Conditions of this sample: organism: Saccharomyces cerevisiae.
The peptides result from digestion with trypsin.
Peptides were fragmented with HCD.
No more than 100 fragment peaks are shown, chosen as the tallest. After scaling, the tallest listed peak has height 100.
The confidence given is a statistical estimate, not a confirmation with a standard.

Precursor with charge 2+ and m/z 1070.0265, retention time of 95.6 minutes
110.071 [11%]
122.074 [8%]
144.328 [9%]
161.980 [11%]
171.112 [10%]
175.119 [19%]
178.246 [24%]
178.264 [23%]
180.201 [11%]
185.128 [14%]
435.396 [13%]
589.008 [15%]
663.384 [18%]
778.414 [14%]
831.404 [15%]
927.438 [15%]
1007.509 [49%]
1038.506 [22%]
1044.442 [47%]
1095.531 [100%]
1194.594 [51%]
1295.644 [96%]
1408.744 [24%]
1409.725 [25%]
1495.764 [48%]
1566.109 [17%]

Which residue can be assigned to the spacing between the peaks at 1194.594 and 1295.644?
A gap of 101.050 fits threonine (T), residue mass 101.048.

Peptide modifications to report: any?
Modifications to report: none.

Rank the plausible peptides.
- LADSEQSLTVSTEDVEFLR (99%)

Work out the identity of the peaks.
1095.531	y9
1295.644	y11
1194.594	y10
1495.764	y13
1408.744	y12
175.119	y1
663.384	y5
927.438	b9-H2O
778.414	y6
185.128	b2

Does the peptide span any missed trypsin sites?
None.

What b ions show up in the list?
b2.

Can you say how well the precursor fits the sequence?
The expected m/z is 1070.0262, making the error +0.3 ppm.